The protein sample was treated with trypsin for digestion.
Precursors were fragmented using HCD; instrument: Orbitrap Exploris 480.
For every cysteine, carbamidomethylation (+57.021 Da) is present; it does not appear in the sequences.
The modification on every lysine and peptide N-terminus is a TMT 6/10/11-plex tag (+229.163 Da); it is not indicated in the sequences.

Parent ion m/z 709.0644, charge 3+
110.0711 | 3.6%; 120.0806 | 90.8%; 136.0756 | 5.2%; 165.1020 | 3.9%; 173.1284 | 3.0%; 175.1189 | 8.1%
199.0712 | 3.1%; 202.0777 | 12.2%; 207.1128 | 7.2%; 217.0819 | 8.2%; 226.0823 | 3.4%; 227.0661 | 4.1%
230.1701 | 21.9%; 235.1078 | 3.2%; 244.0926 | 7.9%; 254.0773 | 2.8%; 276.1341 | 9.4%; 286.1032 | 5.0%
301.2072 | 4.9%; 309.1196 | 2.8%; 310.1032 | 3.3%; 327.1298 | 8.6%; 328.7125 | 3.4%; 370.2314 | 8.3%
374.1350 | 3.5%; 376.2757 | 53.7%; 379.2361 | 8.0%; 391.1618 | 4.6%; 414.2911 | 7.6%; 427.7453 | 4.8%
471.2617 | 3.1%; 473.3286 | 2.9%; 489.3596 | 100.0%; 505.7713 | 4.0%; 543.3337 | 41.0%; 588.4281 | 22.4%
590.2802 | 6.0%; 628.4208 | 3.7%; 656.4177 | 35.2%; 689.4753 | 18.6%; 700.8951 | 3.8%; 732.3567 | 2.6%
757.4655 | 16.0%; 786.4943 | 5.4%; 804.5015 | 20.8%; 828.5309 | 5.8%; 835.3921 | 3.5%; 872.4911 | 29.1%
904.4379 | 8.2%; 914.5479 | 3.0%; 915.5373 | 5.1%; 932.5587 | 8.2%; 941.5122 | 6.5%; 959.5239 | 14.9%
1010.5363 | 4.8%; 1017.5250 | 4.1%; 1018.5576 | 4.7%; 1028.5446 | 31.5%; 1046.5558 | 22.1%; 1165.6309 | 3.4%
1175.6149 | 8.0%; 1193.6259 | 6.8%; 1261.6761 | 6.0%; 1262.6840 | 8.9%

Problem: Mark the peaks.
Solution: 376.2757 y1 +K; 489.3596 y2 +L; 588.4281 y3 +V; 689.4753 y4 +T; 804.5015 y5 +D; 932.5587 y6 +Q; 301.2072 b1 +A; 414.2911 b2 +L; 543.3337 b3 +E; 656.4177 b4 +I; 757.4655 b5 +T; 872.4911 b6 +D; 959.5239 b7 +S; 1046.5558 b8 +S; 1193.6259 b9 +F; 786.4943 y5-H2O; 914.5479 y6-H2O; 915.5373 y6-NH3; 941.5122 b7-H2O; 1028.5446 b8-H2O; 1175.6149 b9-H2O; 628.4208 a4; 1018.5576 a8; 1165.6309 a9; 199.0712 int. TD-H2O; 207.1128 int. SF-CO; 217.0819 int. TD; 235.1078 int. SF; 244.0926 int. QD; 276.1341 int. FQ; 391.1618 int. FQD; 120.0806 Imm-F; 230.1701 tag ion

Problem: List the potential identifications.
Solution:
- ALEITDSSFQDTVLK	firm

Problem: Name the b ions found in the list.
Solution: b1, b2, b3, b4, b5, b6, b7, b8 and b9.

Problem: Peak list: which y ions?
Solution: y1, y2, y3, y4, y5 and y6.

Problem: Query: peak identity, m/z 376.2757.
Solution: m/z 376.2757 is assigned as y1, that is, the last residue (K), charge 1+.

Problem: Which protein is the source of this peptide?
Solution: Thioredoxin (trxA, A0A1Z3VXB4, Chryseobacterium indologenes), residues 2 to 16.